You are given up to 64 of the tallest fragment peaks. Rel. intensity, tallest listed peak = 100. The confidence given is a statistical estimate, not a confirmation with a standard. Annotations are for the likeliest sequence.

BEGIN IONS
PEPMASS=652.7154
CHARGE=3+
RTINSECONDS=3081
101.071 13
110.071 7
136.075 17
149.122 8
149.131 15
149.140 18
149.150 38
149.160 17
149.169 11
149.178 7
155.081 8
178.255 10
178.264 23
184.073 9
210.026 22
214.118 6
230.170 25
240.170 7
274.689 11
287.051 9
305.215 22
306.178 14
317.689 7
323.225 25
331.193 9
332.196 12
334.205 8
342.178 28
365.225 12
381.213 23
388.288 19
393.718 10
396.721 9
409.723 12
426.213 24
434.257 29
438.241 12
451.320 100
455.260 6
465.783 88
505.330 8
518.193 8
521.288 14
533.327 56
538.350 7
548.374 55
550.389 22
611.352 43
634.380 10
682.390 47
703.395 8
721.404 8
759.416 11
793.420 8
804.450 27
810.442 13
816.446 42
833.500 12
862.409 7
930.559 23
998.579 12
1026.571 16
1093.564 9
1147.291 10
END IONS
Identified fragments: y(2)^2 = 274.69, whole tag = 305.22, b(1) = 434.26, y(1) = 451.32, y(6)^2 = 465.78, a(2) = 505.33, b(2) = 533.33, y(2) = 548.37, y(11)-H2O^2 = 703.40, b(4) = 759.42, b(5) = 816.45, y(5) = 833.50, y(6) = 930.56, a(7) = 998.58, b(7) = 1026.57
Proposed sequence: (+304.21)-EVPEGPIPPSTPK(+304.21) [high, 99%]
Modified residues: a TMTpro tag on the N-terminus and a TMTpro tag on K13; Formula: C77[13C]14H148N16[15N]4O26; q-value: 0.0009; Observed mass: 1955.124 Da; Order not shown by the fragments: P3-E4, P6-I7, P9-T11

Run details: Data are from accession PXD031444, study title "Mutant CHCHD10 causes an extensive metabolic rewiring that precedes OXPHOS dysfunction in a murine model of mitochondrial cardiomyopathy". Sample species: Mus musculus. The study asks how mutant CHCHD10 drives metabolic rewiring and the mitochondrial integrated stress response in the heart before bioenergetic failure. Heart tissue from CHCHD10 knock-in mutant mice and wild-type controls was profiled by proteomics. The proteins were cleaved with trypsin. Fragment spectra were generated by HCD and measured on Orbitrap Fusion Lumos.